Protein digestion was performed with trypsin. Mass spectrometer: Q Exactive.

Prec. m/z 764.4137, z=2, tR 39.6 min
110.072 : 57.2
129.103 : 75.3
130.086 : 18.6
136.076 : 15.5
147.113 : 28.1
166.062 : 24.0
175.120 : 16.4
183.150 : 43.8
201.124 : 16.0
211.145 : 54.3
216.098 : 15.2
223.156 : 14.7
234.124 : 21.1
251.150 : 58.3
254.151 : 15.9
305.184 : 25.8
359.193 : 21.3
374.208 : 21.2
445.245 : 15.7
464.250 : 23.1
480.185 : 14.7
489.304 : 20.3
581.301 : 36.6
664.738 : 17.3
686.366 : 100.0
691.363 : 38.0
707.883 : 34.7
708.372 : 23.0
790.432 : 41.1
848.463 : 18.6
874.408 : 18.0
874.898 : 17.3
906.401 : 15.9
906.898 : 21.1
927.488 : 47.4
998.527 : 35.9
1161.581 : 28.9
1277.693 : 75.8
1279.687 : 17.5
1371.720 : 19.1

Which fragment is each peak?
y1 +K (147.113), y3 +GT (305.184), y5 +LA (489.304), y7 +SD (691.363), y8 +V (790.432), y9 +H (927.488), y9²⁺ (464.250), y10 +A (998.527), y11 +Y (1161.581), y11²⁺ (581.301), y13 +PL (1371.720), y13²⁺ (686.366), b3 +GVP (254.151), y1-NH3 (130.086), y4-NH3 (359.193), a2 (129.103), internal-PL-CO (183.150), internal-PL (211.145), internal-PLY (374.208), internal-PLYA (445.245), Imm-H (110.072), Imm-Y (136.076)

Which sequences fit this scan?
GVPLYAHVSDLAGTK
Probability correct: 99%
Runners-up: none

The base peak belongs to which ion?
m/z 686.366 is y13²⁺: the last 13 residues (PLYAHVSDLAGTK), charge 2+.

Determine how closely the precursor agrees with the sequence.
The error is +2.3 ppm relative to the theoretical m/z of 764.4119.

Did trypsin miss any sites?
No missed cleavages.

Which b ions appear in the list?
b3.